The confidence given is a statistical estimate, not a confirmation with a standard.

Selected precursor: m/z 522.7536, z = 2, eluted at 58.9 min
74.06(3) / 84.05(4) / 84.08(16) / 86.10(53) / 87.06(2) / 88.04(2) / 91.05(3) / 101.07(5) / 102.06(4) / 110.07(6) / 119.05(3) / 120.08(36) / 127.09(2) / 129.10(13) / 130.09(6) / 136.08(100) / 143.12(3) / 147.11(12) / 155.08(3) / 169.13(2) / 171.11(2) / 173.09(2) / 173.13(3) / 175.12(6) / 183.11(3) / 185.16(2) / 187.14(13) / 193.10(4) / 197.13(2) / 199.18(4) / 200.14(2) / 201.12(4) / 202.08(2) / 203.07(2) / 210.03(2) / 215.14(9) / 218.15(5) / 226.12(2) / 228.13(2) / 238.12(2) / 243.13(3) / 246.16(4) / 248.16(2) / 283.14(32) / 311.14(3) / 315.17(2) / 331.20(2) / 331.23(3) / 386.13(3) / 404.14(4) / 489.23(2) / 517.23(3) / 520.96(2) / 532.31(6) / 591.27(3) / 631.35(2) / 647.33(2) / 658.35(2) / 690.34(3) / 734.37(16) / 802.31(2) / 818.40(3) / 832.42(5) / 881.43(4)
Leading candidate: YFSDSNLAK (confident, 99%)
PTMs: none
Monoisotopic mass: 1043.4924 Da
Error: +0.3 ppm
Cleavages seen: 7 of 8
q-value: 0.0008
Observed mass: 1043.493 Da
Order taken from the database: S5-N6
Annotation:
147.11: y(1)
218.15: y(2)
331.23: y(3)
532.31: y(5)
647.33: y(6)
734.37: y(7)
881.43: y(8)
311.14: b(2)
129.10: y(1)-H2O
130.09: y(1)-NH3
200.14: y(2)-H2O
201.12: y(2)-NH3
315.17: y(6)-H2O 2+
283.14: a(2)
202.08: int SN
203.07: int SD
228.13: int NL
404.14: int SDSN
84.08: immonium K-NH3
86.10: immonium L/I
87.06: immonium N
88.04: immonium D
120.08: immonium F
136.08: immonium Y

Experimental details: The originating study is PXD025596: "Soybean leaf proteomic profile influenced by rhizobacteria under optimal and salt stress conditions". Organism of origin: Glycine max. Digest: trypsin. Measurements were performed with Q Exactive HF as the instrument.